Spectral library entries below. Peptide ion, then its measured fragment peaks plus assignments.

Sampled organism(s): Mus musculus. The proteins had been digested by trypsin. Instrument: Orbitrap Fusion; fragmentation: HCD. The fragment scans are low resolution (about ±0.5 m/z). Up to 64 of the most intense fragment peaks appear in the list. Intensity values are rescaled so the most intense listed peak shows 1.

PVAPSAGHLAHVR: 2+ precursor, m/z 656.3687
129.13 (0.422)
136.12 (0.245)
169.14 (0.398) (a2)
175.13 (0.242) (y1)
185.21 (0.208)
197.13 (0.351) (b2)
217.14 (0.107)
225.09 (0.108)
235.19 (0.232)
246.18 (0.125)
263.21 (0.121)
268.19 (0.372) (b3)
313.21 (0.056)
339.22 (0.061)
341.20 (0.111)
369.18 (0.054)
375.20 (0.053)
398.48 (0.067)
411.26 (0.090) (y3)
449.25 (0.083)
471.70 (0.102)
474.43 (0.125) (y9²⁺)
475.39 (0.104)
482.03 (0.147)
523.06 (1.000) (y10²⁺)
528.45 (0.152)
558.54 (0.992) (y11²⁺)
579.77 (0.125)
590.61 (0.137)
595.37 (0.156) (y5)
618.44 (0.195)
623.64 (0.314)
624.37 (0.145)
644.50 (0.169)
713.46 (0.158)
717.47 (0.153) (b8)
746.62 (0.216)
747.54 (0.178)
756.48 (0.239)
789.46 (0.205) (y7)
803.60 (0.276)
809.71 (0.201)
812.85 (0.186)
813.58 (0.189)
868.53 (0.260)
877.29 (0.201)
909.64 (0.076)
926.67 (0.115)
941.58 (0.080)
942.63 (0.071)
947.52 (0.082) (y9)
948.54 (0.074)
1044.62 (0.770) (y10)
1045.60 (0.474) (y10 M+1)
1050.33 (0.061)
1096.55 (0.092)
1097.56 (0.054)
1098.60 (0.064) (y11-NH3)
1115.67 (0.256) (y11)
1116.64 (0.135) (y11 M+1)
1137.54 (0.053) (b12)
1188.76 (0.083)
1189.51 (0.035)
1214.72 (0.033) (y12)
Est. probability: 0.99